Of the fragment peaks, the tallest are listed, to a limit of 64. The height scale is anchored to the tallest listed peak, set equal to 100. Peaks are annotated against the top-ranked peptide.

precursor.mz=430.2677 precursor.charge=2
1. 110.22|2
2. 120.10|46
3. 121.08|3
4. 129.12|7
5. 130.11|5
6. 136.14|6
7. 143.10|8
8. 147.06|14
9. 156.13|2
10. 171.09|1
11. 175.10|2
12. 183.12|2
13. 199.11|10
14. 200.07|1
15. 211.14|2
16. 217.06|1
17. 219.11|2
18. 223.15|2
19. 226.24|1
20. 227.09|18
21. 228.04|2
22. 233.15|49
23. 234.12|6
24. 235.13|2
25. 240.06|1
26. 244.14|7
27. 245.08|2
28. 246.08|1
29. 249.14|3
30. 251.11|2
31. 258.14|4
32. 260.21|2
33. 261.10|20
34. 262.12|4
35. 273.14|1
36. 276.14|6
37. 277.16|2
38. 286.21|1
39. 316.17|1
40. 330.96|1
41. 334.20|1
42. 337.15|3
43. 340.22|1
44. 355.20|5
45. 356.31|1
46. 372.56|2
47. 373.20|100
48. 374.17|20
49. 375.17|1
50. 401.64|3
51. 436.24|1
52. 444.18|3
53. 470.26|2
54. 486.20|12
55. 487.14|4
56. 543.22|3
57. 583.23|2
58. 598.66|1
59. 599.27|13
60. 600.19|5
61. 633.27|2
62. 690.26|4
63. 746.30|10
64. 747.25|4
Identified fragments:
147.06 y1 +K
276.14 y2 +E
373.20 y3 +P
486.20 y4 +I
599.27 y5 +L
746.30 y6 +F
261.10 b2 +LF
374.17 b3 +L
129.12 y1-H2O
258.14 y2-H2O
355.20 y3-H2O
233.15 a2
120.10 imm. F
356.31 y3-H2O isotope
375.17 b3 isotope
600.19 y5 isotope
747.25 y6 isotope
Shortlist:
1) LFLIPEK (0.99)
PTMs: none
Error: -0.7 ppm
Share of listed intensity explained: 70%
Backbone bonds with an ion: 6 of 6
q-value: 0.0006
Residues the ladder does not order: none

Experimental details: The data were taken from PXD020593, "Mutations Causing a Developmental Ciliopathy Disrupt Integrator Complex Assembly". Species listed for the study: Drosophila melanogaster and Homo sapiens. Experimental condition: strain: S2. Digestion was done with trypsin. The measurements were made on Orbitrap Fusion. Expect fragment mass errors of up to 0.5 m/z.